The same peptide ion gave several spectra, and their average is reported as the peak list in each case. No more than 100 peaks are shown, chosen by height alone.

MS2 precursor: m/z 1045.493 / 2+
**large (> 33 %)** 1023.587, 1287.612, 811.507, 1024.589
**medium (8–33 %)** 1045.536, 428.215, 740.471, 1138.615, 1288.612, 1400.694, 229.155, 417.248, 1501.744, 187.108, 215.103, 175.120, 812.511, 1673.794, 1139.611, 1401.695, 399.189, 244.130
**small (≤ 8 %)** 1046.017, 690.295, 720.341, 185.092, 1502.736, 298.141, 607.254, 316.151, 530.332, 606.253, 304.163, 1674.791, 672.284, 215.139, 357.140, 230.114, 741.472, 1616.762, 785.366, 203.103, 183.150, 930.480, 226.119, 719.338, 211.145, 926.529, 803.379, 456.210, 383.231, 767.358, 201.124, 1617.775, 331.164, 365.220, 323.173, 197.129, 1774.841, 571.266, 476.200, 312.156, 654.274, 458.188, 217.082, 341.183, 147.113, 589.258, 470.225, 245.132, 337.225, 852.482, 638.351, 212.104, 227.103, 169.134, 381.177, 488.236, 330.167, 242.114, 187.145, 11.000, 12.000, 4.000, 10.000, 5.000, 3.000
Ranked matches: {"DVTTGDTLC(mmts)DPDAPIILER": 0.99}
Molecular formula: C87H144N22O33S2
Theoretical neutral mass: 2088.9708 Da
Explained intensity: 71%
Cleavages seen: 15 of 18
Residues the ladder does not order: D1-V2, T4-G5, P14-I15
Interpreted peaks: 1023.587 y9, 1287.612 y11, 811.507 y7, 1024.589 y9 isotope, 740.471 y6, 1138.615 y10, 1288.612 y11 isotope, 1400.694 y12, 417.248 y3, 1501.744 y13, 187.108 a2, 215.103 b2, 175.120 y1, 812.511 y7 isotope, 1139.611 y10 isotope, 1401.695 y12 isotope, 399.189 b4-H2O, 690.295 b7, 185.092 int TT-H2O, 1502.736 y13 isotope, 298.141 b3-H2O, 316.151 b3, 530.332 y4, 304.163 y2, 672.284 b7-H2O, 215.139 int TL, 741.472 y6 isotope, 1616.762 y14, 785.366 b8-H2O, 203.103 int TT, 183.150 int PI-CO, 211.145 int PI, 926.529 y8, 803.379 b8, 456.210 b5-H2O, 201.124 int VT, 1617.775 y14 isotope, 197.129 int TL-H2O, 1774.841 y16, 312.156 int DTL-H2O, 217.082 int DT, 381.177 int PDAP, 330.167 int DTL, 187.145 int TL-CO

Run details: Organism(s): Escherichia coli. The experiment used HCD for fragmentation.